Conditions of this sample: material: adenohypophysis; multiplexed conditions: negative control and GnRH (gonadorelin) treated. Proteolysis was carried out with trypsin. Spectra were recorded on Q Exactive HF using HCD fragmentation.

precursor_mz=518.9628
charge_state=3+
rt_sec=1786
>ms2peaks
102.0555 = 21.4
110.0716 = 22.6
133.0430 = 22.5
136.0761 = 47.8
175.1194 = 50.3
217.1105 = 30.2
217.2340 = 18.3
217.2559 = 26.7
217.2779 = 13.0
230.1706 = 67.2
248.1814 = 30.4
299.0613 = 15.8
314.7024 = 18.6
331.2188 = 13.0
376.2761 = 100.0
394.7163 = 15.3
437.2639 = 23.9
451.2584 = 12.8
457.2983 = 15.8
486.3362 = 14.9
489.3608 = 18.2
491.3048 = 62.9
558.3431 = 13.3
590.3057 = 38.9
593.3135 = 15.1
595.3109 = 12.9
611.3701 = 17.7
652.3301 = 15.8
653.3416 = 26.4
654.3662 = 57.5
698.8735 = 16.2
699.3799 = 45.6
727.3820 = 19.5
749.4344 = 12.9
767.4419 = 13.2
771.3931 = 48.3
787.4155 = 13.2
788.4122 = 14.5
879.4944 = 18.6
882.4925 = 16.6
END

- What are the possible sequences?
  [+229.1629]-RLEC[+57.0215]LYDK[+229.1629]
Probability correct: 99%

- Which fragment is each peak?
  * 376.2761 = y1+
* 491.3048 = y2+
* 654.3662 = y3+
* 767.4419 = y4+
* 314.7024 = b3++
* 394.7163 = b4++
* 451.2584 = b5++
* 590.3057 = b7++
* 749.4344 = y4-H2O+
* 611.3701 = b3-NH3+
* 771.3931 = b4-NH3+
* 102.0555 = imm E
* 133.0430 = imm C(cam)
* 136.0761 = imm Y
* 230.1706 = cleaved tag

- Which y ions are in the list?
  y1, y2, y3 and y4.